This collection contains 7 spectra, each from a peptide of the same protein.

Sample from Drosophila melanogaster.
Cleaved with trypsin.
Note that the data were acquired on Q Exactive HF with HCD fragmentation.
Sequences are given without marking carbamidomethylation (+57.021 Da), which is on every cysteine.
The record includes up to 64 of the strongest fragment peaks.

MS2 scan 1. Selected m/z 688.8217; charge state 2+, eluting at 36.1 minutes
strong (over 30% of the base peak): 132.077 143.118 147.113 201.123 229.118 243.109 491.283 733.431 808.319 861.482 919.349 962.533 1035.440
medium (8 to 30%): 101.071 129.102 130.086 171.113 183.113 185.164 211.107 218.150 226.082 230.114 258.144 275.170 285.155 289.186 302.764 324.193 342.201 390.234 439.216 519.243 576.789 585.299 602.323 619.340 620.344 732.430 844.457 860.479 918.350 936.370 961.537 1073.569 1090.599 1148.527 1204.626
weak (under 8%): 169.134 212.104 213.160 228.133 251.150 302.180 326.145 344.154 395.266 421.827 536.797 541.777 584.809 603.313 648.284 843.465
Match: EVLVQCEEDQK - 0.99
Peaks accounted for: b2 229.118; a2 201.123; y7-NH3 919.349; y6 808.319; y8 1035.440; y1 147.113; y7 936.370; b3 342.201; b3-H2O 324.193; y1-H2O 129.102; y9 1148.527; y2 275.170; Q immonium 101.071; y1-NH3 130.086; b2-H2O 211.107; y4 519.243; y2-NH3 258.144; y7-H2O 918.350; y5 648.284

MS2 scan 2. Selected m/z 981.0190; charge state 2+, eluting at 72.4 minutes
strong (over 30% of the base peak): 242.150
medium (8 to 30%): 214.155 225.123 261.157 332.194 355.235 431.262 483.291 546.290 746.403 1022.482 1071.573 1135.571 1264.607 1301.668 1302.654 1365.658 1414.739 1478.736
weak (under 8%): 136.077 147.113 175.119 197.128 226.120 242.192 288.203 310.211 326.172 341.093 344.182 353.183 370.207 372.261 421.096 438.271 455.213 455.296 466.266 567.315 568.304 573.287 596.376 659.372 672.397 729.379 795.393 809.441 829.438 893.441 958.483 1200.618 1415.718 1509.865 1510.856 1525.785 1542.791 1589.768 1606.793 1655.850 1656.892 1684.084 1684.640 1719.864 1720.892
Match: LQIQITELEM[+15.9949]SLDVANK - 0.99
Peaks accounted for: b2 242.150; y12 1365.658; b3 355.235; y3 332.194; b2-NH3 225.123; y13 1478.736; y9 1022.482; y4 431.262; y5 546.290; b4 483.291; y2 261.157; y10 1135.571; b11 1302.654; y13-CH4SO 1414.739; y11 1264.607; y10-CH4SO 1071.573; a2 214.155; y7 746.403; int. QIQ 370.207; y11-CH4SO 1200.618; y8 893.441; y14 1606.793; y9-CH4SO 958.483; y15 1719.864; y1 147.113; b4-NH3 466.266; y14-NH3 1589.768; y6 659.372; int. ITE-H2O 326.172; b5 596.376; int. ITE 344.182; y8-CH4SO 829.438; y7-NH3 729.379; a4 455.296; b7-NH3 809.441; y14-NH3^2 795.393

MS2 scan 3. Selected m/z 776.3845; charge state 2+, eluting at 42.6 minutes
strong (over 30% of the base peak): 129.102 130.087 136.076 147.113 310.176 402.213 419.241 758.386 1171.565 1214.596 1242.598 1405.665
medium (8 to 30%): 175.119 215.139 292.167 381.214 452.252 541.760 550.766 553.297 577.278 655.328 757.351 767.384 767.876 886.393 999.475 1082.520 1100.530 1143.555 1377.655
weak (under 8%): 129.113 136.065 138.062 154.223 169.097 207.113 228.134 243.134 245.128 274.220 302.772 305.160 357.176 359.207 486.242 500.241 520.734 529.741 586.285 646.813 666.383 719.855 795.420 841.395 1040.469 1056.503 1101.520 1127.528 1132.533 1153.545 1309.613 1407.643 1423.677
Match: LENERDELTAAYK - 0.99
Peaks accounted for: b11 1242.598; y2 310.176; Y immonium 136.076; y1 147.113; y1-H2O 129.102; y1-NH3 130.087; b12 1405.665; a11 1214.596; b10 1171.565; y3 381.214; b9-H2O^2 541.760; y4 452.252; b7 886.393; b8 999.475; y11^2 655.328; b9 1100.530; b6 757.351; b10-H2O^2 577.278; y2-H2O 292.167; b9-H2O 1082.520; parent-H2O^2 767.384; y5 553.297; parent-NH3^2 767.876; a2 215.139; b9^2 550.766; b10^2 586.285; b3 357.176; b2 243.134; y7 795.420; y12^2 719.855; b10-H2O 1153.545; R immonium 129.113; y6 666.383; b8^2 500.241; y11-NH3^2 646.813

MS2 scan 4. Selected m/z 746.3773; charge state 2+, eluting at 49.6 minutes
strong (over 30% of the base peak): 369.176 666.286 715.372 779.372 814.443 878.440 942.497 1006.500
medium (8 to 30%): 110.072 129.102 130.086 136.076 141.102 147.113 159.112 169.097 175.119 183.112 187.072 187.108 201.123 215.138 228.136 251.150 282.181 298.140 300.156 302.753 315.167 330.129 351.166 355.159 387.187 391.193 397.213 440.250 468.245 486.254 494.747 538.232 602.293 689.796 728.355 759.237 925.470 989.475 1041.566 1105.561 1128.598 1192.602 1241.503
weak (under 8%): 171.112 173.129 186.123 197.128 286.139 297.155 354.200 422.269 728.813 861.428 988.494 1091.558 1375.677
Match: ADLSVQVIQM[+15.9949]SER - 0.99
Peaks accounted for: y8 1006.500; y8-CH4SO 942.497; y6 779.372; y7 878.440; b4-H2O 369.176; y6-CH4SO 715.372; y7-CH4SO 814.443; y5 666.286; y10 1192.602; y1 175.119; b3 300.156; y5-CH4SO 602.293; y9-CH4SO 1041.566; b5-H2O 468.245; b4 387.187; y10-CH4SO 1128.598; y9 1105.561; int. LS 201.123; y4 538.232; y8-NH3 989.475; b2 187.072; int. VQ 228.136; int. SV 187.108; int. SVQ 315.167; int. SV-CO 159.112; y3 391.193; b5 486.254; y8-H2O^2 494.747; int. LS-H2O 183.112; int. SV-H2O 169.097; y7-NH3 861.428; y8-H2O 988.494; int. SVQ-H2O 297.155; int. LS-CO 173.129

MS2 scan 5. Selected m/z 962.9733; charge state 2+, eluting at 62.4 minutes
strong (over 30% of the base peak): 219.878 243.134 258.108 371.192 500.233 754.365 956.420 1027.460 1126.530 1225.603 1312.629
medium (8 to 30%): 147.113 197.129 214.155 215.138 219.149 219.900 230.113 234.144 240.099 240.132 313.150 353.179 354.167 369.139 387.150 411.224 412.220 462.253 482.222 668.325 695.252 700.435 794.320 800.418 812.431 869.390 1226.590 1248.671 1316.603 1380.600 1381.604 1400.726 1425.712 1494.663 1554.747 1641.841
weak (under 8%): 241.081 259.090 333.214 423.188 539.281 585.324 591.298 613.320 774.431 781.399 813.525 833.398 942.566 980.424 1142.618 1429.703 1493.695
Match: LEQELSVVASDYEEVSK - 0.99
Peaks accounted for: y10 1126.530; y9 1027.460; y12 1312.629; b3 371.192; int. EQ 258.108; y8 956.420; b4 500.233; b2 243.134; y11 1225.603; y6 754.365; y13 1425.712; int. EQ-H2O 240.099; a2 215.138; b3-NH3 354.167; y2 234.144; int. EQE-H2O 369.139; y7 869.390; y1 147.113; y4 462.253; int. EQE 387.150; b4-H2O 482.222; y14 1554.747; b3-H2O 353.179; int. EQ-CO 230.113; b7-H2O 781.399; b5 613.320; y3 333.214; y15-NH3^2 833.398; y5 591.298; a5 585.324

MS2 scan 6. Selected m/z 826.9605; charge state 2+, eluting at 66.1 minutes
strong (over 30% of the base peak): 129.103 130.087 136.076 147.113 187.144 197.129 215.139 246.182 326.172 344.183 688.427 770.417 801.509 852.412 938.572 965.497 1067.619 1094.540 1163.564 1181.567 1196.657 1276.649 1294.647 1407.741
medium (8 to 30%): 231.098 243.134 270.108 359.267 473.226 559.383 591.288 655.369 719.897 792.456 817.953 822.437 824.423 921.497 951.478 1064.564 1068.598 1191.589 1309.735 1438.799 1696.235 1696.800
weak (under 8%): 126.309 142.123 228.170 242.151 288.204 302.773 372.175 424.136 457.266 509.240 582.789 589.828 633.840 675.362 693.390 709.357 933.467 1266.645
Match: ITELEEHIESLIVK - 0.99
Peaks accounted for: y2 246.182; y1 147.113; b3-H2O 326.172; b11-H2O 1276.649; a2 187.144; b2-H2O 197.129; y1-H2O 129.103; y10 1196.657; y13^2 770.417; y8 938.572; b7 852.412; b3 344.183; b12 1407.741; b10-H2O 1163.564; y1-NH3 130.087; b2 215.139; y9 1067.619; b11 1294.647; b10 1181.567; b9 1094.540; y7 801.509; y6 688.427; b8 965.497; y11^2 655.369; y12^2 719.897; y5 559.383; y11 1309.735; y3 359.267; a7 824.423; int. TE 231.098; int. EL 243.134; y12 1438.799; b10^2 591.288; int. TELE 473.226; parent-H2O^2 817.953; int. ELE 372.175; y10-H2O^2 589.828; int. LEEH 509.240; y2-H2O 228.170; b4 457.266

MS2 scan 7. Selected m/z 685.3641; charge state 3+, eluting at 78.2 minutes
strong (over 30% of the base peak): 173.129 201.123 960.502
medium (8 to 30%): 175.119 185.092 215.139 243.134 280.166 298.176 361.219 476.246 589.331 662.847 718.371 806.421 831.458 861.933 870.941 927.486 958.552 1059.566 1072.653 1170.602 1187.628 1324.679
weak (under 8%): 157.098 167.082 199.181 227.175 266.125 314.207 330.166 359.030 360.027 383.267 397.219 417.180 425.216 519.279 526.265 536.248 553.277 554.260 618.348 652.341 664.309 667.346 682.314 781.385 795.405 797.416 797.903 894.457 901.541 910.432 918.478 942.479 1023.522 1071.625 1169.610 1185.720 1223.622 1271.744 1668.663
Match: SLLESSLHQVEIELDSVR - 0.99
Peaks accounted for: a2 173.129; b2 201.123; y8 960.502; y9 1059.566; y10 1187.628; y3 361.219; y6 718.371; y16^2 927.486; y7 831.458; y14^2 806.421; y5 589.331; int. LE-CO 215.139; y11^2 662.847; int. LE 243.134; y15^2 870.941; y4 476.246; y11 1324.679; y1 175.119; y15-H2O^2 861.933; y10-NH3 1170.602; int. HQ 266.125; b3 314.207; b11 1223.622; y16-H2O^2 918.478; int. LL-CO 199.181; int. SSLH 425.216; y14-NH3^2 797.903; int. LES 330.166; y10-H2O 1169.610; y14-H2O^2 797.416; int. LL 227.175

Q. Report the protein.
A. Paramyosin, long form (Prm, P35415).

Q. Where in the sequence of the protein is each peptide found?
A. ADLSVQVIQMSER (66-78), SLLESSLHQVEIELDSVR (256-273), ITELEEHIESLIVK (326-339), LENERDELTAAYK (462-474), LQIQITELEMSLDVANK (548-564), LEQELSVVASDYEEVSK (660-676), EVLVQCEEDQK (779-789).

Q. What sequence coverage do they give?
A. Coverage: 103 of 879 residues, 12%.